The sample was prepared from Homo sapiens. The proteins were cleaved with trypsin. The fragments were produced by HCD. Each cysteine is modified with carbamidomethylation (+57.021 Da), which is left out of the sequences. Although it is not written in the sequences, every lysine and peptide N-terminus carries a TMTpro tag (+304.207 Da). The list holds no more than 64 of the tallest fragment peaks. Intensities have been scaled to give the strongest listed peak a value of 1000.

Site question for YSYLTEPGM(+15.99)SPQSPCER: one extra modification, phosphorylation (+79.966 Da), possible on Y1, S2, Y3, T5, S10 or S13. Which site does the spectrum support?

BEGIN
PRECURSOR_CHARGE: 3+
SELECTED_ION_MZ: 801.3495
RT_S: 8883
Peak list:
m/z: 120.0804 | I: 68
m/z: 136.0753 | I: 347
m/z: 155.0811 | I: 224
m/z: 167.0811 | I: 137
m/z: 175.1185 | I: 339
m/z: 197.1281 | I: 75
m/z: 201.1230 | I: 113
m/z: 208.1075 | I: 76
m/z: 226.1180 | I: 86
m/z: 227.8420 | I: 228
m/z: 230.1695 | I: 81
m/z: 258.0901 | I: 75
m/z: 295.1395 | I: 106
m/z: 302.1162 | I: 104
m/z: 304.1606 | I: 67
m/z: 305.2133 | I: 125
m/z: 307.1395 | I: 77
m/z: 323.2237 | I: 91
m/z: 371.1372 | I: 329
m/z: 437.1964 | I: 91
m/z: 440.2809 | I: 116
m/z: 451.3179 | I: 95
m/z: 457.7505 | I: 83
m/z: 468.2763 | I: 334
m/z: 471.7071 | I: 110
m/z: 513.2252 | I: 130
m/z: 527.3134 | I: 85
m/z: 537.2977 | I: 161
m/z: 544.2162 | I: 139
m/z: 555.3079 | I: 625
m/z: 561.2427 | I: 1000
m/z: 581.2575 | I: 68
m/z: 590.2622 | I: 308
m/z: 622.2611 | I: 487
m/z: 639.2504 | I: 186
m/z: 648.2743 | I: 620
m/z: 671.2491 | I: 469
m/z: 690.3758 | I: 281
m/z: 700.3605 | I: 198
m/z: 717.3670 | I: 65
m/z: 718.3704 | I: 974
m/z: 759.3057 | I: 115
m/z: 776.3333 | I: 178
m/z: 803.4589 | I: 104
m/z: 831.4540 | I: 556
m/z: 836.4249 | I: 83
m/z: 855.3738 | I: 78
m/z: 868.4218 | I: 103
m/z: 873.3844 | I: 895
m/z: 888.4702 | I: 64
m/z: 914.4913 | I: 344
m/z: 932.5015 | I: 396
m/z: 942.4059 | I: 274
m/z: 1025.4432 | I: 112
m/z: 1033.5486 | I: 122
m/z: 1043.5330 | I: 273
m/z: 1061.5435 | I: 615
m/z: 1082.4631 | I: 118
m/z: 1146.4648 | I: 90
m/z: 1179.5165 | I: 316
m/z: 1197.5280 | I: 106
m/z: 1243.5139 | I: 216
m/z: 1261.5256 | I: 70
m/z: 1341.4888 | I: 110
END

Looking at y(5) at 648.2743, y(6) at 776.3333 and y(7) at 873.3844, the match is with S10, not with S13. y(11)++ at 671.2491, b(5) at 932.5015 and b(6) at 1061.5435 will fit S10 but will not fit T5. There is a fit between b(3) at 718.3704, b(4) at 831.4540 and b(6) at 1061.5435 and S10, and none between b(3) at 718.3704, b(4) at 831.4540 and b(6) at 1061.5435 and Y3. So it is S10: YSYLTEPGM(+15.99)S(+79.97)PQSPCER.

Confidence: near certain
Assignments:
mz,ion
136.0753,imm(Y)
155.0811,internal-PG
175.1185,y(1)
226.1180,internal-PQ
258.0901,internal-PC
302.1162,internal-PGM(+15.99)
304.1606,y(2)
305.2133,cleaved tag
437.1964,y(7)++
440.2809,a(1)
468.2763,b(1)
471.7071,y(8)-H3PO4++
527.3134,a(2)
537.2977,b(2)-H2O
544.2162,y(4)-NH3
555.3079,b(2)
561.2427,y(4)
622.2611,y(11)-H3PO4++
639.2504,y(11)-CH4SO++
648.2743,y(5)
671.2491,y(11)++
690.3758,a(3)
700.3605,b(3)-H2O
718.3704,b(3)
759.3057,y(6)-NH3
776.3333,y(6)
803.4589,a(4)
831.4540,b(4)
855.3738,y(7)-H2O
873.3844,y(7)
914.4913,b(5)-H2O
932.5015,b(5)
942.4059,y(8)-H3PO4
1033.5486,a(6)
1043.5330,b(6)-H2O
1061.5435,b(6)
1146.4648,y(10)-H3PO4
1243.5139,y(11)-H3PO4
1341.4888,y(11)